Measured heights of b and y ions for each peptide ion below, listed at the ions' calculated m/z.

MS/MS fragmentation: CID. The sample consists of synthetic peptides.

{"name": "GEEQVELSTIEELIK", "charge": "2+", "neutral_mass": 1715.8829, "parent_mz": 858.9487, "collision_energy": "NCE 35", "peaks": [[260.197, 20, "y(2)"], [316.114, 37, "b(3)"], [373.281, 44, "y(3)"], [423.253, 10, "y(7)++"], [444.173, 41, "b(4)"], [502.324, 118, "y(4)"], [523.311, 1, "y(9)++"], [543.241, 196, "b(5)"], [587.832, 2, "y(10)++"], [631.366, 334, "y(5)"], [637.366, 16, "y(11)++"], [672.284, 147, "b(6)"], [701.395, 39, "y(12)++"], [744.450, 182, "y(6)"], [765.917, 54, "y(13)++"], [785.368, 469, "b(7)"], [830.438, 6, "y(14)++"], [845.498, 352, "y(7)"], [872.400, 91, "b(8)"], [932.530, 959, "y(8)"], [973.447, 55, "b(9)"], [1045.614, 515, "y(9)"], [1086.531, 105, "b(10)"], [1174.656, 1000, "y(10)"], [1215.574, 89, "b(11)"], [1273.725, 247, "y(11)"], [1344.617, 51, "b(12)"], [1401.784, 37, "y(12)"], [1457.701, 79, "b(13)"], [1530.826, 6, "y(13)"], [1570.785, 190, "b(14)"]]}

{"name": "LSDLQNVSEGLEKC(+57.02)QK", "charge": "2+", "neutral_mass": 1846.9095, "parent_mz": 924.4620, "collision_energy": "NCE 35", "peaks": [[275.171, 14, "y(2)"], [316.150, 57, "b(3)"], [429.234, 53, "b(4)"], [435.202, 171, "y(3)"], [496.247, 8, "y(8)++"], [557.293, 63, "b(5)"], [563.297, 273, "y(4)"], [589.298, 23, "y(10)++"], [646.319, 48, "y(11)++"], [671.336, 71, "b(6)"], [692.340, 215, "y(5)"], [707.365, 20, "b(13)++"], [710.348, 124, "y(12)++"], [766.891, 796, "y(13)++"], [770.404, 196, "b(7)"], [787.380, 31, "b(14)++"], [805.424, 58, "y(6)"], [824.404, 296, "y(14)++"], [851.409, 48, "b(15)++"], [857.436, 57, "b(8)"], [862.445, 630, "y(7)"], [867.920, 135, "y(15)++"], [986.479, 96, "b(9)"], [991.488, 195, "y(8)"], [1043.500, 61, "b(10)"], [1078.520, 1000, "y(9)"], [1156.584, 57, "b(11)"], [1177.588, 275, "y(10)"], [1285.627, 92, "b(12)"], [1291.631, 428, "y(11)"], [1413.722, 47, "b(13)"], [1419.690, 81, "y(12)"], [1532.774, 2, "y(13)"], [1573.753, 58, "b(14)"], [1647.801, 5, "y(14)"], [1701.811, 35, "b(15)"]]}

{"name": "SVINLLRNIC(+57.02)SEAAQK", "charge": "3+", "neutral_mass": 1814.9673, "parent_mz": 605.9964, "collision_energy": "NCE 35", "peaks": [[173.608, 1, "y(3)++"], [187.108, 45, "b(2)"], [209.126, 1, "y(4)++"], [275.171, 22, "y(2)"], [300.192, 35, "b(3)"], [317.164, 12, "y(6)++"], [346.208, 50, "y(3)"], [397.179, 98, "y(7)++"], [398.756, 52, "b(7)++"], [414.235, 30, "b(4)"], [417.246, 85, "y(4)"], [453.721, 49, "y(8)++"], [455.777, 194, "b(8)++"], [510.743, 83, "y(9)++"], [512.319, 406, "b(9)++"], [527.319, 118, "b(5)"], [546.288, 121, "y(5)"], [588.793, 248, "y(10)++"], [592.334, 295, "b(10)++"], [633.320, 383, "y(6)"], [635.850, 59, "b(11)++"], [640.403, 44, "b(6)"], [645.335, 508, "y(11)++"], [700.372, 83, "b(12)++"], [701.877, 118, "y(12)++"], [735.890, 145, "b(13)++"], [758.899, 495, "y(13)++"], [771.409, 135, "b(14)++"], [793.351, 744, "y(7)"], [796.504, 79, "b(7)"], [815.441, 1000, "y(14)++"], [835.438, 236, "b(15)++"], [864.975, 12, "y(15)++"], [906.435, 16, "y(8)"], [910.547, 181, "b(8)"], [1020.478, 56, "y(9)"], [1023.631, 96, "b(9)"], [1183.662, 10, "b(10)"], [1270.694, 3, "b(11)"], [1399.736, 1, "b(12)"]]}

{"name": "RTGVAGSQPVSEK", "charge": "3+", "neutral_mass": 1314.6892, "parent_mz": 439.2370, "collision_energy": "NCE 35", "peaks": [[147.113, 21, "y(1)"], [243.145, 72, "b(5)++"], [258.156, 11, "b(2)"], [271.656, 31, "b(6)++"], [276.155, 11, "y(2)"], [280.158, 334, "y(5)++"], [315.172, 311, "b(7)++"], [315.178, 311, "b(3)"], [344.187, 77, "y(6)++"], [363.187, 90, "y(3)"], [379.201, 644, "b(8)++"], [387.703, 64, "y(7)++"], [414.246, 91, "b(4)"], [416.214, 103, "y(8)++"], [427.728, 585, "b(9)++"], [451.733, 25, "y(9)++"], [462.256, 20, "y(4)"], [477.262, 87, "b(10)++"], [485.283, 123, "b(5)"], [501.267, 5, "y(10)++"], [520.778, 29, "b(11)++"], [529.777, 16, "y(11)++"], [542.305, 98, "b(6)"], [559.309, 1000, "y(5)"], [585.299, 68, "b(12)++"], [629.337, 70, "b(7)"], [687.367, 93, "y(6)"], [757.395, 113, "b(8)"], [774.399, 15, "y(7)"], [831.421, 16, "y(8)"], [902.458, 1, "y(9)"], [1040.548, 1, "b(11)"]]}

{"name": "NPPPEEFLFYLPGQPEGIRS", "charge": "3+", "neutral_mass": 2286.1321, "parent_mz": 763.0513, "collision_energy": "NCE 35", "peaks": [[262.151, 86, "y(2)"], [281.153, 4, "y(5)++"], [329.680, 56, "y(6)++"], [375.235, 11, "y(3)"], [393.709, 13, "y(7)++"], [406.208, 11, "b(4)"], [432.257, 45, "y(4)"], [470.746, 427, "y(9)++"], [527.288, 155, "y(10)++"], [535.251, 39, "b(5)"], [561.299, 53, "y(5)"], [658.352, 610, "y(6)"], [664.294, 62, "b(6)"], [786.410, 43, "y(7)"], [811.362, 21, "b(7)"], [812.430, 48, "y(14)++"], [843.432, 80, "y(8)"], [876.951, 19, "y(15)++"], [924.446, 80, "b(8)"], [940.485, 1000, "y(9)"], [941.473, 737, "y(16)++"], [1038.526, 18, "y(18)++"], [1053.569, 54, "y(10)"], [1071.515, 248, "b(9)"], [1087.052, 3, "y(19)++"], [1091.552, 3, "b(19)++"], [1216.632, 15, "y(11)"], [1234.578, 228, "b(10)"], [1347.662, 255, "b(11)"], [1363.700, 3, "y(12)"], [1501.736, 2, "b(13)"], [1629.795, 8, "b(14)"]]}

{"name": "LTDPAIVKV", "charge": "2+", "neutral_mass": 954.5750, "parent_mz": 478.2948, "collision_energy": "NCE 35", "peaks": [[215.139, 316, "b(2)"], [246.181, 309, "y(2)"], [265.189, 2, "y(5)++"], [313.715, 54, "y(6)++"], [330.166, 205, "b(3)"], [345.250, 140, "y(3)"], [371.229, 100, "y(7)++"], [419.755, 63, "b(8)++"], [421.753, 14, "y(8)++"], [427.219, 26, "b(4)"], [458.334, 39, "y(4)"], [498.256, 28, "b(5)"], [529.371, 20, "y(5)"], [611.340, 152, "b(6)"], [626.424, 627, "y(6)"], [710.408, 515, "b(7)"], [741.451, 1000, "y(7)"], [838.503, 38, "b(8)"], [842.498, 129, "y(8)"]]}

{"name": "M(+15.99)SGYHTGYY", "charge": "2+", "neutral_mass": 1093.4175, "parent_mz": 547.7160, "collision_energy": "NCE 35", "peaks": [[182.081, 541, "y(1)"], [235.075, 191, "b(2)"], [292.096, 41, "b(3)"], [296.613, 1, "b(5)++"], [345.145, 240, "y(2)"], [347.137, 4, "b(6)++"], [375.647, 35, "b(7)++"], [402.166, 90, "y(3)"], [402.172, 90, "y(6)++"], [430.682, 14, "y(7)++"], [455.159, 39, "b(4)"], [457.179, 678, "b(8)++"], [474.198, 6, "y(8)++"], [503.214, 209, "y(4)"], [592.218, 224, "b(5)"], [640.273, 150, "y(5)"], [693.266, 109, "b(6)"], [750.288, 245, "b(7)"], [803.336, 187, "y(6)"], [860.357, 504, "y(7)"], [913.351, 1000, "b(8)"], [947.389, 128, "y(8)"]]}

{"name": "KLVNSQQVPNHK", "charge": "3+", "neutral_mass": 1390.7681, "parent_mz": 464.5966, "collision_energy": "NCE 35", "peaks": [[142.589, 1, "y(2)++"], [147.113, 13, "y(1)"], [171.131, 1, "b(3)++"], [228.152, 7, "b(4)++"], [242.186, 26, "b(2)"], [248.137, 125, "y(4)++"], [271.668, 21, "b(5)++"], [284.172, 28, "y(2)"], [297.672, 28, "y(5)++"], [335.698, 95, "b(6)++"], [341.255, 93, "b(3)"], [361.701, 23, "y(6)++"], [398.215, 26, "y(3)"], [425.730, 8, "y(7)++"], [455.298, 63, "b(4)"], [469.246, 16, "y(8)++"], [495.267, 1000, "y(4)"], [526.268, 73, "y(9)++"], [542.330, 56, "b(5)"], [554.809, 6, "b(10)++"], [575.802, 188, "y(10)++"], [594.336, 183, "y(5)"], [623.339, 106, "b(11)++"], [632.344, 517, "y(11)++"], [670.388, 96, "b(6)"], [722.394, 93, "y(6)"], [798.447, 247, "b(7)"], [850.453, 3, "y(7)"], [897.515, 50, "b(8)"], [937.485, 4, "y(8)"], [1051.528, 3, "y(9)"], [1108.611, 1, "b(10)"]]}

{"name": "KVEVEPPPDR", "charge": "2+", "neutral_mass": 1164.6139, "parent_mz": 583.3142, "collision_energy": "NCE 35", "peaks": [[175.119, 258, "y(1)"], [228.171, 92, "b(2)"], [290.146, 5, "y(2)"], [291.156, 83, "y(5)++"], [293.166, 6, "b(5)++"], [355.677, 3, "y(6)++"], [357.213, 152, "b(3)"], [387.199, 152, "y(3)"], [390.219, 3, "b(7)++"], [405.211, 14, "y(7)++"], [456.282, 266, "b(4)"], [469.733, 6, "y(8)++"], [484.251, 202, "y(4)"], [496.258, 8, "b(9)++"], [519.267, 37, "y(9)++"], [585.324, 4, "b(5)"], [682.377, 66, "b(6)"], [710.347, 584, "y(6)"], [779.430, 29, "b(7)"], [809.415, 478, "y(7)"], [938.458, 1000, "y(8)"], [991.509, 427, "b(9)"], [1037.526, 636, "y(9)"]]}

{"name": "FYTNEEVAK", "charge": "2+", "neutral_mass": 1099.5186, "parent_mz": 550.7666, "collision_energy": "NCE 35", "peaks": [[218.150, 32, "y(2)"], [288.155, 1, "y(5)++"], [311.139, 260, "b(2)"], [317.218, 30, "y(3)"], [345.177, 9, "y(6)++"], [395.701, 17, "y(7)++"], [412.187, 71, "b(3)"], [446.261, 60, "y(4)"], [477.232, 51, "y(8)++"], [526.230, 13, "b(4)"], [575.304, 46, "y(5)"], [655.272, 20, "b(5)"], [689.346, 140, "y(6)"], [784.315, 9, "b(6)"], [790.394, 1000, "y(7)"], [883.383, 23, "b(7)"], [953.457, 58, "y(8)"], [954.420, 49, "b(8)"]]}

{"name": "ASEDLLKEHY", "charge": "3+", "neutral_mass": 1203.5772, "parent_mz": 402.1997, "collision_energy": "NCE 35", "peaks": [[159.076, 69, "b(2)"], [160.074, 5, "y(2)++"], [182.081, 31, "y(1)"], [288.642, 5, "y(4)++"], [319.140, 9, "y(2)"], [345.184, 6, "y(5)++"], [403.146, 1, "b(4)"], [448.183, 7, "y(3)"], [459.240, 53, "y(7)++"], [512.259, 54, "b(9)++"], [516.230, 11, "b(5)"], [523.761, 611, "y(8)++"], [567.277, 1000, "y(9)++"], [576.278, 15, "y(4)"], [629.314, 1, "b(6)"], [689.362, 6, "y(5)"], [757.409, 1, "b(7)"], [802.446, 2, "y(6)"], [886.452, 1, "b(8)"], [917.473, 1, "y(7)"]]}

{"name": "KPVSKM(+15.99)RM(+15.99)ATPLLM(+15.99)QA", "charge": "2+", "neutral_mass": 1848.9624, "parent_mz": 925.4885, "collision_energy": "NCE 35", "peaks": [[325.223, 6, "b(3)"], [365.149, 25, "y(3)"], [412.255, 7, "b(4)"], [478.233, 16, "y(4)"], [531.283, 1, "b(9)++"], [540.350, 15, "b(5)"], [582.299, 4, "y(10)++"], [591.317, 5, "y(5)"], [630.334, 2, "b(11)++"], [686.876, 24, "b(12)++"], [687.386, 24, "b(6)"], [688.370, 215, "y(6)"], [719.864, 4, "y(12)++"], [743.418, 51, "b(13)++"], [763.380, 22, "y(13)++"], [789.417, 43, "y(7)"], [812.915, 26, "y(14)++"], [816.935, 150, "b(14)++"], [843.487, 25, "b(7)"], [860.455, 17, "y(8)"], [861.441, 1000, "y(15)++"], [880.965, 126, "b(15)++"], [990.522, 11, "b(8)"], [1007.490, 2, "y(9)"], [1061.559, 39, "b(9)"], [1162.607, 98, "b(10)"], [1163.591, 44, "y(10)"], [1259.660, 1, "b(11)"], [1310.627, 19, "y(11)"], [1372.744, 34, "b(12)"], [1438.721, 6, "y(12)"], [1485.828, 31, "b(13)"], [1525.754, 16, "y(13)"], [1624.822, 4, "y(14)"], [1632.863, 2, "b(14)"], [1721.875, 1, "y(15)"]]}

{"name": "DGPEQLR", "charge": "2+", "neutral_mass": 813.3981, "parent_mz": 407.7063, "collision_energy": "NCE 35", "peaks": [[173.056, 21, "b(2)"], [175.119, 169, "y(1)"], [270.108, 20, "b(3)"], [273.156, 1, "y(4)++"], [288.203, 266, "y(2)"], [321.682, 1000, "y(5)++"], [350.193, 106, "y(6)++"], [399.151, 650, "b(4)"], [416.262, 234, "y(3)"], [527.210, 82, "b(5)"], [545.304, 87, "y(4)"], [640.294, 47, "b(6)"], [642.357, 65, "y(5)"], [699.378, 2, "y(6)"]]}